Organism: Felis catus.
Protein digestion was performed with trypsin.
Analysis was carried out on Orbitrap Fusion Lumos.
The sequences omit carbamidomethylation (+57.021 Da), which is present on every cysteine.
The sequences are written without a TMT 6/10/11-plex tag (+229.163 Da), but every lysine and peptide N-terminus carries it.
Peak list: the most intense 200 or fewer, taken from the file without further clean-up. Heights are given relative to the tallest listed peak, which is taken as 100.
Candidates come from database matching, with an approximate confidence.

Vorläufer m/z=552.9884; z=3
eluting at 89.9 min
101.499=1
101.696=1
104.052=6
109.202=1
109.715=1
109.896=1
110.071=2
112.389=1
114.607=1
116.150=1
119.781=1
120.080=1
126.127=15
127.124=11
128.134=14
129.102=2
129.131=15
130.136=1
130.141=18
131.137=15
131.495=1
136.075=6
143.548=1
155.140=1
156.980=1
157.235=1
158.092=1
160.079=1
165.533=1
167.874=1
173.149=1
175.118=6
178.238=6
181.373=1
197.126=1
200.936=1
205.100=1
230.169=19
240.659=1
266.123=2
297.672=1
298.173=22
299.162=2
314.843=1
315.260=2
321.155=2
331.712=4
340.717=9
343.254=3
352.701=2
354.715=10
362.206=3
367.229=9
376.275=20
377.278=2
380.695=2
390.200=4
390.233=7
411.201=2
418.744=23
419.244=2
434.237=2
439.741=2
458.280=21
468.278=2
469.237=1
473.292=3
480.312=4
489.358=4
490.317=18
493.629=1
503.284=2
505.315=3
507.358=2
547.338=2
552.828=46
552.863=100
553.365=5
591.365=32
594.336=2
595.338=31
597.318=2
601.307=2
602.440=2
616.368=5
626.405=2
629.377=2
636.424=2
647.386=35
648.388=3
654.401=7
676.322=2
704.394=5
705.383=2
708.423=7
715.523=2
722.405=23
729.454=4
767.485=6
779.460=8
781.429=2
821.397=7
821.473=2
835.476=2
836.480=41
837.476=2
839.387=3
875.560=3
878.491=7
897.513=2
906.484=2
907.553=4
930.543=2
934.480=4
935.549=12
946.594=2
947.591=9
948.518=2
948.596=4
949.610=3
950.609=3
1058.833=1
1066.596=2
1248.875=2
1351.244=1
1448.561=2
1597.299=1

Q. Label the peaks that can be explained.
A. y(1) +K at 376.28, y(2) +N at 490.32, y(3) +T at 591.37, y(4) +M at 722.41, y(5) +V at 821.47, y(6) +G at 878.49, b(1) +H at 367.23, b(2) +L at 480.31, b(2)^2 at 240.66, b(3) +D at 595.34, b(3)^2 at 298.17, b(4) +I at 708.42, b(4)^2 at 354.72, b(5) +A at 779.46, b(5)^2 at 390.23, b(6) +G at 836.48, b(6)^2 at 418.74, b(7) +V at 935.55, b(7)^2 at 468.28, b(8) +M at 1066.60, y(2)-NH3 at 473.29, y(4)-H2O at 704.39, y(4)-NH3 at 705.38, y(4)-H2O^2 at 352.70, a(7) at 907.55, immonium M at 104.05, immonium H at 110.07, whole tag at 230.17, reporter at 126.13, reporter at 127.12, reporter at 128.13, reporter at 129.13, reporter at 130.14, reporter at 130.14, reporter at 131.14, y(1) M+1 at 377.28, b(6)^2 M+1 at 419.24, b(6) M+1 at 837.48

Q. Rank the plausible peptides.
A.
- HLDIAGVMTNK (confidence 0.99)

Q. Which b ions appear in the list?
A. b1, b2, b3, b4, b5, b6, b7 and b8.

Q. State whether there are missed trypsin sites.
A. Missed sites: 0.